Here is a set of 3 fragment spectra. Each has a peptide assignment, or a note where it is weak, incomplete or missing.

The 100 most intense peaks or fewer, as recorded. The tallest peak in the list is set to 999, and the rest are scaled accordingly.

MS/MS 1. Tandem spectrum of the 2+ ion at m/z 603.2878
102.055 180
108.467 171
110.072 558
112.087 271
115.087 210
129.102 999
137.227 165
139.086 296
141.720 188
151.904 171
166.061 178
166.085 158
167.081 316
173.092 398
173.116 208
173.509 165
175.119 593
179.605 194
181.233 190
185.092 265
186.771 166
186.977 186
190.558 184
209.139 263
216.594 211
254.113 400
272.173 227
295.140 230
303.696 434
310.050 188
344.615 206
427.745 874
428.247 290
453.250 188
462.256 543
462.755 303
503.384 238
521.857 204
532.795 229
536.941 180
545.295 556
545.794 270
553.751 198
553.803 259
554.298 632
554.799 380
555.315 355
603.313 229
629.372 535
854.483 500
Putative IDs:
1. SPS(+79.97)PQGTKAPR: 98%
PTMs: phosphorylation on S3; Calculated monoisotopic mass: 1204.5602 Da; Bonds covered: 5 of 10; Observed mass: 1204.561 Da; Stretches of unproven order: S1-P2, P4-Q5, G6-A9
Identified fragments: imm R-NH3 112.087, b2-H2O 167.081, y1 175.119, b2 185.092, b3-H3PO4 254.113, y2 272.173, y8++ 427.745, y8++ iso1 428.247, y9-H3PO4++ 462.256, y9-H3PO4++ iso1 462.755, parent-H3PO4++ 554.298, parent-H3PO4++ iso1 554.799, y6 629.372, y8 854.483

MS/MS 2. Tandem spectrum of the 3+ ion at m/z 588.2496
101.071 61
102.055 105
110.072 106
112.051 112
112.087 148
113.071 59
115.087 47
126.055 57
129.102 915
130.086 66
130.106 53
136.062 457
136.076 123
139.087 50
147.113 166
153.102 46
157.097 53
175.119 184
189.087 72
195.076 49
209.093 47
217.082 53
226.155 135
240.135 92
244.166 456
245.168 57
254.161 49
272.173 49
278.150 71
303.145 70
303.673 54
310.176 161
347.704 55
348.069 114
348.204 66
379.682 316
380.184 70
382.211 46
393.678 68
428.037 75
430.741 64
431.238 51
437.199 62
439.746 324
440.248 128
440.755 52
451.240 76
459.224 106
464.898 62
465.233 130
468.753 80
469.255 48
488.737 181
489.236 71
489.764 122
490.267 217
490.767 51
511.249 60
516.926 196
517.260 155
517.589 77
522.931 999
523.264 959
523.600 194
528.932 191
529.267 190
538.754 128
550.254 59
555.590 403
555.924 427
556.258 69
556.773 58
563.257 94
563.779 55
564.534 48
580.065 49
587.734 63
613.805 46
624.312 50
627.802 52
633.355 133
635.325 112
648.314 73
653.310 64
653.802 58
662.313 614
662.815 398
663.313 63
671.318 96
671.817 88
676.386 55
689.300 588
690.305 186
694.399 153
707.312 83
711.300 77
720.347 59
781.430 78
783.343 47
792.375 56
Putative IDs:
1. YRNEGS(+79.97)PSPRQS(+79.97)PK: 95%
PTMs: phosphorylation on S6 and phosphorylation on S12; Calculated monoisotopic mass: 1761.7237 Da; Bonds covered: 5 of 13; Observed mass: 1761.727 Da; Stretches of unproven order: Y1-E4, G5-S6, P7-S8, P9-S12
Identified fragments: imm Q 101.071, imm E 102.055, imm R-NH3 112.087, y1-H2O 129.102, y1-NH3 130.086, y1-H2O iso1 130.106, imm Y 136.076, y1 147.113, y3-H3PO4++ 157.097, y2-H2O 226.155, y2 244.166, y2 iso1 245.168, b2-NH3 303.145, y6-H3PO4++ 347.704, b7-H3PO4++ 393.678, b8-H3PO4++ 437.199, y8-H3PO4++ 439.746, y8-H3PO4++ iso1 440.248, y8-H3PO4++ iso2 440.755, internal-SPRQ 469.255, y8++ 488.737, y8++ iso1 489.236, parent-H3PO4+++ 555.590, parent-H3PO4+++ iso1 555.924, parent-H3PO4+++ iso2 556.258, b4 563.257, b10-H3PO4++ 563.779, b11-H3PO4++ 627.802, b6-H3PO4 689.300, b6-H3PO4 iso1 690.305, y6-H3PO4 694.399, b12-H3PO4++ 711.300, y7-H3PO4 781.430, y6 792.375

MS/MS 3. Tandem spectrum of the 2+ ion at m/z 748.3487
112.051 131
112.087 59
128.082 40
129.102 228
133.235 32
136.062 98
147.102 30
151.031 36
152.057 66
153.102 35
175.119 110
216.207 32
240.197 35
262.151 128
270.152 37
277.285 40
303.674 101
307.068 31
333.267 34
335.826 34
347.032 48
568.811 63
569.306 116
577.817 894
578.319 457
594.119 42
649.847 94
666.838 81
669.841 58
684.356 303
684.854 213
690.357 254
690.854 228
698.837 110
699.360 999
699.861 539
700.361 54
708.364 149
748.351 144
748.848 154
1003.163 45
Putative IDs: no reliable match
Observed mass: 1494.683 Da

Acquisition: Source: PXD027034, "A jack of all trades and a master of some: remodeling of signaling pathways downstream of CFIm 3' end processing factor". The sample comes from Homo sapiens. Instrument for these spectra: Q Exactive HF.